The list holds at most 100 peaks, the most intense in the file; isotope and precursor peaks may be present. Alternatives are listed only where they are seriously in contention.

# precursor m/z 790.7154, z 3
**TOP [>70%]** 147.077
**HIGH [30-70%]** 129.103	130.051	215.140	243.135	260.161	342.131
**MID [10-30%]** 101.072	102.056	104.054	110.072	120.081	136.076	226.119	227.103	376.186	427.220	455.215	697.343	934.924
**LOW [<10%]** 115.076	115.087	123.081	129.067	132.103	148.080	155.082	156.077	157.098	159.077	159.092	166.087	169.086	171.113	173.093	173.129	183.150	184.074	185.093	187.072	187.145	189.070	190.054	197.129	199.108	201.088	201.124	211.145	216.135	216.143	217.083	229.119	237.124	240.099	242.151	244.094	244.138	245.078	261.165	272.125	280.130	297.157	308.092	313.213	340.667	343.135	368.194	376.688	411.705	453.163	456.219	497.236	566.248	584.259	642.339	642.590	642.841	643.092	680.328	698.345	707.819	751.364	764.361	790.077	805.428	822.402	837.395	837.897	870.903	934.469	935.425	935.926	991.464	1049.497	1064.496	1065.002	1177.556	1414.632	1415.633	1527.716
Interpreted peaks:
147.08	y1
260.16	y2
805.43	y6
934.47	y7
1049.50	y8
1177.56	y9
837.40	y14^2
1064.50	y18^2
243.14	b2
584.26	b5
697.34	b6
934.92	b16^2
991.46	b17^2
129.07	y1-H2O
130.05	y1-NH3
242.15	y2-H2O
566.25	b5-H2O
215.14	a2
272.13	int(AAE)
297.16	int(PQA)
342.13	int(PED)
368.19	int(PQAA)
455.22	int(PEDL)
497.24	int(PQAAE)
680.33	int(PEDLPQ)
101.07	Imm-Q
102.06	Imm-E
104.05	Imm-M
148.08	y1 M+1
216.14	a2 M+1
244.14	b2 M+1
261.17	y2 M+1
343.14	int(PED) M+1
456.22	int(PEDL) M+1
698.35	b6 M+1
837.90	y14^2 M+1
935.43	b16^2 M+1
935.93	b16^2 M+2
1065.00	y18^2 M+1
Likeliest peptide: LEPEDLPQAAEQDEM(ox)RLELQ
Confidence: 0.98
Modifications: oxidation on M15
Monoisotopic mass: 2369.1057 Da
Precursor error: +7.9 ppm
Bonds covered: 11 of 19
Protein: Somatostatin (Sst, P60041)
Protein positions: 68-87
Organism: Mus musculus
Observed mass: 2369.124 Da
Residues the ladder does not order: L1-E2, P3-D5, P7-E11, M15-R16

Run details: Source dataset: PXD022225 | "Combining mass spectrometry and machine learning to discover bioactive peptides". The analysed material came from Mus musculus. Prep note: protease digestion skipped. The fragments were produced by HCD.